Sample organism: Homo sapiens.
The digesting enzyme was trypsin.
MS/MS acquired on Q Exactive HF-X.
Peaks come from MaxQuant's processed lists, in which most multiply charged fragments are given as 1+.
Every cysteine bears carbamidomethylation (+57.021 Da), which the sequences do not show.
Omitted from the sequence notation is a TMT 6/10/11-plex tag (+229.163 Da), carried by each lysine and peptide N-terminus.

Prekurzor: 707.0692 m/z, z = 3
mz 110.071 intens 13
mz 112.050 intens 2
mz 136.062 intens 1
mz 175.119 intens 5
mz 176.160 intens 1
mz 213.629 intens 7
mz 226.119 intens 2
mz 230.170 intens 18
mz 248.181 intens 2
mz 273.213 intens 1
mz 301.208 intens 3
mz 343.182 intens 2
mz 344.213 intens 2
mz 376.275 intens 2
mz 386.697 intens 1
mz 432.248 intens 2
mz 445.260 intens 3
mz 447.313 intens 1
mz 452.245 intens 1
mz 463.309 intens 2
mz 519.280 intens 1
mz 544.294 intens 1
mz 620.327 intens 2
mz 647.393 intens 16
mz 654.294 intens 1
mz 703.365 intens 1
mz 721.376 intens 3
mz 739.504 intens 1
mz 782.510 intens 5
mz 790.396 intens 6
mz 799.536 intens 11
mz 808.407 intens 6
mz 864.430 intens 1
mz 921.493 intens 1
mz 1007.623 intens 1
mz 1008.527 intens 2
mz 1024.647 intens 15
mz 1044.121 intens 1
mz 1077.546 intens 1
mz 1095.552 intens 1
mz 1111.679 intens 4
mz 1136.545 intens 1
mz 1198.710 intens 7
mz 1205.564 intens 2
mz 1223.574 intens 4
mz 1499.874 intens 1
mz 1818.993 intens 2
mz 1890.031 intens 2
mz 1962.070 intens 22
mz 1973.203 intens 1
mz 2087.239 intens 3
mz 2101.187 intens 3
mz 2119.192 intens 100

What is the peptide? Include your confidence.
AMSTTSISSPQPGKLR
Match probability: 99%

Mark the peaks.
- y1, 175.119
- y5, 799.536
- y7, 1024.647
- y8, 1111.679
- y9, 1198.710
- y12, 1499.874
- y15, 1818.993
- b1, 301.208
- b2, 432.248
- b3, 519.280
- b4, 620.327
- b5, 721.376
- b6, 808.407
- b7, 921.493
- b8, 1008.527
- b9, 1095.552
- y5-17, 782.510
- y7-17, 1007.623
- y10-18^2+, 647.393
- b5-18, 703.365
- b6-18, 790.396
- b9-18, 1077.546
- a1, 273.213
- p, 2119.192
- whole tag, 230.170

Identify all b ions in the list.
b1, b2, b3, b4, b5, b6, b7, b8 and b9.

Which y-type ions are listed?
y1, y5, y7, y8, y9, y12 and y15.